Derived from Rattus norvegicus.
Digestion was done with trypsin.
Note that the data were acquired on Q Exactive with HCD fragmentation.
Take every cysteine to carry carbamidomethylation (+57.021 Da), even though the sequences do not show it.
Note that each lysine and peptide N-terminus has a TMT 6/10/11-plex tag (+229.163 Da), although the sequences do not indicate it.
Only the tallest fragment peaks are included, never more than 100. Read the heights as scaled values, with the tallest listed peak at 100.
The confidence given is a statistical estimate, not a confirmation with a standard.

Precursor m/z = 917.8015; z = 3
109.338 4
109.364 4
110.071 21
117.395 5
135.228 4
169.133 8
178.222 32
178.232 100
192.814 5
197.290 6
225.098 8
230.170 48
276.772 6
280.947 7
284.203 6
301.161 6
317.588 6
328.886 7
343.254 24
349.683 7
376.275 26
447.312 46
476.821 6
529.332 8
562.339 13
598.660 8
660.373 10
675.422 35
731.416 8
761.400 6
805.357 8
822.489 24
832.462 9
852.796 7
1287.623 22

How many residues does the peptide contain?
20 residues in total.

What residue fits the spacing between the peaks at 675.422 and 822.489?
Gap: 147.067 | Match: phenylalanine (F) | Residue mass: 147.068

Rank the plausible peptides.
LWMATM[Oxidation]QEDPVASSHFIDAK
Estimated confidence: confident, 99%

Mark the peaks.
376.275: y1
447.312: y2
562.339: y3
675.422: y4
822.489: y5
343.254: b1
529.332: b2
660.373: b3
731.416: b4
832.462: b5
1287.623: b9-CH4SO
225.098: internal SH
110.071: imm H
230.170: cleaved tag

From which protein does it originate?
Glutathione S-transferase omega-1 (Gsto1, Q9Z339), residues 201 to 220.

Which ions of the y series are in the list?
y1, y2, y3, y4 and y5.

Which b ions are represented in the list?
b1, b2, b3, b4 and b5.